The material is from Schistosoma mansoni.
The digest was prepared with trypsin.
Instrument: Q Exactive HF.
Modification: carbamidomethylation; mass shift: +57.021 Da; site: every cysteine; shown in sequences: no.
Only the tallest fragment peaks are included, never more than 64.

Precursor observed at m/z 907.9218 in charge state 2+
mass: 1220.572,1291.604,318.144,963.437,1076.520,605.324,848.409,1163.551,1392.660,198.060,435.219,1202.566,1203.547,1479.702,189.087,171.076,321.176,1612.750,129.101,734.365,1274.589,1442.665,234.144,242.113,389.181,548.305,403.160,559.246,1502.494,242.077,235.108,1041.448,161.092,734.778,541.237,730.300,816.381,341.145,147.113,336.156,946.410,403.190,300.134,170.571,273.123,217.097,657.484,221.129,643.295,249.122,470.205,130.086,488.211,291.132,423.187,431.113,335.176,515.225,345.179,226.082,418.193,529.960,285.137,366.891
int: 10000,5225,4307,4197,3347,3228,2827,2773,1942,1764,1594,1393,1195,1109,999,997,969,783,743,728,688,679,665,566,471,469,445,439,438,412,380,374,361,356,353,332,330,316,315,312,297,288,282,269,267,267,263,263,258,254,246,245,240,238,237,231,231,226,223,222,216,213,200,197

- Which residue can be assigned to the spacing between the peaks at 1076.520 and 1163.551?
  The two peaks differ by 87.031; this matches serine (S), residue mass 87.032.

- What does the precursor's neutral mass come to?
  1813.829 Da, from (m/z − 1.00728) × 2.

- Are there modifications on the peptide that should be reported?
  No, nothing to report.

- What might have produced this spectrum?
  STFSTAGSLDNEGLNSSK
Match probability: 0.99
Next best: none

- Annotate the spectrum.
  - y1-H2O, 129.101
- y1-NH3, 130.086
- y1, 147.113
- a2, 161.092
- b2-H2O, 171.076
- b2, 189.087
- internal FS-H2O, 217.097
- internal TF-CO, 221.129
- y2, 234.144
- internal FS, 235.108
- internal TF, 249.122
- b3-H2O, 318.144
- y3, 321.176
- b3, 336.156
- y4-NH3, 418.193
- b4, 423.187
- y4, 435.219
- y5, 548.305
- y6, 605.324
- y7, 734.365
- y8, 848.409
- y9-NH3, 946.410
- y9, 963.437
- y10, 1076.520
- y11, 1163.551
- y12-H2O, 1202.566
- y12-NH3, 1203.547
- y12, 1220.572
- y13-NH3, 1274.589
- y13, 1291.604
- y14, 1392.660
- y15, 1479.702